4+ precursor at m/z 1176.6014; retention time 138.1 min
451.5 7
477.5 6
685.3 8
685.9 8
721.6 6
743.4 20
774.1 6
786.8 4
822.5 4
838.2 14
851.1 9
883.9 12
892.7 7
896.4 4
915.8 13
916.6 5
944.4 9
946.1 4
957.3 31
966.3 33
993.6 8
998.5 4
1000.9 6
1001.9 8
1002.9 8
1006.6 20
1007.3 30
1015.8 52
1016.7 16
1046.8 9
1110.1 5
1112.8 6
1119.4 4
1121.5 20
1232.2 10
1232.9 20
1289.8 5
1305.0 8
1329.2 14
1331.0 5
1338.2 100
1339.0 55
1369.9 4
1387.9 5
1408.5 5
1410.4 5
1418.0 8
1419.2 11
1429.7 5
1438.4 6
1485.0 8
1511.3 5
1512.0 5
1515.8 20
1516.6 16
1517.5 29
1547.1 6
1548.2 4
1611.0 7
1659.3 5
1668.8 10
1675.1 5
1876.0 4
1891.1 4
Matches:
1. (+304.21)-GDEDTK(+304.21)DDSEETVPNPFSQLTDQELEEYK(+304.21)K(+304.21) (prob. 99%)
Elemental formula: C179[13C]28H324N40[15N]8O74
Precursor error: -0.1 ppm
Share of listed intensity explained: 45%
Bond coverage: 17 of 29
Source protein: Beta-adducin (ADD2, P35612)
Species: Homo sapiens
Assigned peaks: 451.5 [y1] | 477.5 [b2] | 685.3 [b7 2+] | 774.1 [y7 2+] | 822.5 [b5] | 838.2 [y8 2+] | 851.1 [b10 2+] | 883.9 [y2] | 915.8 [b11 2+] | 946.1 [y10 2+] | 966.3 [b12 2+] | 1001.9 [y20 3+] | 1002.9 [y11 2+] | 1006.6 [b13-H2O 2+] | 1015.8 [b13 2+] | 1046.8 [y3] | 1110.1 [y13 2+] | 1232.2 [y15 2+] | 1338.2 [y17 2+] | 1369.9 [b7] | 1418.0 [y6] | 1547.1 [y7] | 1548.2 [y7 isotope] | 1675.1 [y8] | 1891.1 [y10]

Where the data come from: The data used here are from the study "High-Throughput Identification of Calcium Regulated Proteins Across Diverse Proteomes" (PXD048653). Sample: Homo sapiens. The sample: strain: HEK293T; material: cell lysate, soluble fraction after heating; treatment: thermal gradient 42-62 °C (PISA). The protein sample was treated with trypsin for digestion. Fragmentation was carried out by CID, with Orbitrap Eclipse as the instrument. Fragment tolerance: 0.5 m/z.